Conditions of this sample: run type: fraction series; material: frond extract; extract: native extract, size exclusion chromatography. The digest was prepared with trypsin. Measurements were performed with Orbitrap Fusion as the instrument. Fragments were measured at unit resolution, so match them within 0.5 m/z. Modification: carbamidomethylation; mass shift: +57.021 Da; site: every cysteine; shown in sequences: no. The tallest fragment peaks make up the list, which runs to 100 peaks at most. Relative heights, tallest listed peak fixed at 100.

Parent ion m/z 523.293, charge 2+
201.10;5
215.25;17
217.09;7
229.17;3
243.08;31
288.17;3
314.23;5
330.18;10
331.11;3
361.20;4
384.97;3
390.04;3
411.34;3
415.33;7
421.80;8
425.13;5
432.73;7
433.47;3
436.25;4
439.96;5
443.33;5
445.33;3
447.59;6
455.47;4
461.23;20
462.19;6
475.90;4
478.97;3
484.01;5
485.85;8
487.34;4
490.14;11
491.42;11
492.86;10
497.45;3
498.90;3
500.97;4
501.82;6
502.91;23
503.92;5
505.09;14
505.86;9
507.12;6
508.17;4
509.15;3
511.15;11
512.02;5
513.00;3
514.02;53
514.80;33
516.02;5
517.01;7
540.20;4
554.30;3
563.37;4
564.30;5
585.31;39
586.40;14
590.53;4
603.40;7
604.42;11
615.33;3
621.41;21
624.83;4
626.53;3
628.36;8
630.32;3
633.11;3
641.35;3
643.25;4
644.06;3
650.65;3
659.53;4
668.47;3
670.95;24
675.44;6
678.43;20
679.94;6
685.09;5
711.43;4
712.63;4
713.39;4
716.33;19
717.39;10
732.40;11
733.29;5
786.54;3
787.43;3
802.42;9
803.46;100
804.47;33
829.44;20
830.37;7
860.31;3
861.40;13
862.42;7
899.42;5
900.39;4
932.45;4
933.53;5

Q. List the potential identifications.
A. LEAELETLK, 99%

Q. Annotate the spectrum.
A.
y7	803.46
precursor-H2O^2+	514.02
y7 isotope	804.47
b2	243.08
a2	215.25
y6	732.40
y4	490.14
y5	603.40
b8	899.42
b4-H2O	425.13
y6 isotope	733.29
b3	314.23
b4	443.33
y3	361.20
y8	932.45
b8 isotope	900.39

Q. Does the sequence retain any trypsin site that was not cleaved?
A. No.

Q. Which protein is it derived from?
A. Clp R domain-containing protein (KP509_07G005700, A0A8T2UE36), residues 545 to 553.

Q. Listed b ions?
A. b2, b3, b4 and b8.

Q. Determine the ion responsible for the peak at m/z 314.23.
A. m/z 314.23 is identified as b3, representing the first 3 residues (LEA), charge 1+.